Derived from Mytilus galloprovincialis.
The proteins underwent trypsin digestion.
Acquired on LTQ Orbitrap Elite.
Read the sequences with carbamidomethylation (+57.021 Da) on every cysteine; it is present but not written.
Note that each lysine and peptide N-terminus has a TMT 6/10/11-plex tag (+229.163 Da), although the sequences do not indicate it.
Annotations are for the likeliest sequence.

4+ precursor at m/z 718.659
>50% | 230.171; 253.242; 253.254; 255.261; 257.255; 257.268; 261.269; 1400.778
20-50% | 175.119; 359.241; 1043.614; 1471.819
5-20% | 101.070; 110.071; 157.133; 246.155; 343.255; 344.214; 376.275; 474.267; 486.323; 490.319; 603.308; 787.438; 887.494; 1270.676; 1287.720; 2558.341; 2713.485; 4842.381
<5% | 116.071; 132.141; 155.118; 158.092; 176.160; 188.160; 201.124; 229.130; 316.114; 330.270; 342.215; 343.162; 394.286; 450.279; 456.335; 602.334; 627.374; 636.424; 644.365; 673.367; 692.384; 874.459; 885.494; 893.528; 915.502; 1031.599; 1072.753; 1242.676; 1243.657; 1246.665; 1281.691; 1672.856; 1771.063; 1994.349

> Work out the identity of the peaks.
ion	m/z
y1 +R	175.119
y2 +A	246.155
y3 +L	359.241
y4 +D	474.267
y5 +E	603.308
y7 +AK	1031.599
y9 +QQ	1287.720
y9++	644.365
b1 +N	344.214
b5	1043.614
b8 +LED	1400.778
b9 +A	1471.819
y1-NH3	158.092
y2-NH3	229.130
y3-NH3	342.215
b8-NH3++	692.384
int. EDA	316.114
int. LND	343.162
int. KED	602.334
Q immonium	101.070
tag ion	230.171

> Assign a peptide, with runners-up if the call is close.
NKLNDLEDALQQAKEDLAR (confidence 0.99)

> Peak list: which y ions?
y1, y2, y3, y4, y5, y7 and y9.